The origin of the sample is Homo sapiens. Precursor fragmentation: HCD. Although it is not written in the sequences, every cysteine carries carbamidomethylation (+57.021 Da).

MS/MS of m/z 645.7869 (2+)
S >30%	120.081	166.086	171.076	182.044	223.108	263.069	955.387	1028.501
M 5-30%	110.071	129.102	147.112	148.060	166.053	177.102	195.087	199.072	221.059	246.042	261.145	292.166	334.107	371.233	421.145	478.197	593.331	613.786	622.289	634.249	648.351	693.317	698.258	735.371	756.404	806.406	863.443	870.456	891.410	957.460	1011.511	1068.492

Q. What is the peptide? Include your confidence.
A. DM(ox)ASNYKELGF
Confidence: firm, 99%
Alternative assignments: -

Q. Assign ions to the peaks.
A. y1 166.086, y2 223.108, y5 593.331, y6 756.404, y8 957.460, y9 1028.501, b2 263.069, b3 334.107, b4 421.145, b6 698.258, b8 955.387, b8^2 478.197, b2-64 199.072, b6-64 634.249, p-64^2 613.786, YK internal 292.166, KEL internal 371.233, immonium F 120.081

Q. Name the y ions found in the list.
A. y1, y2, y5, y6, y8 and y9.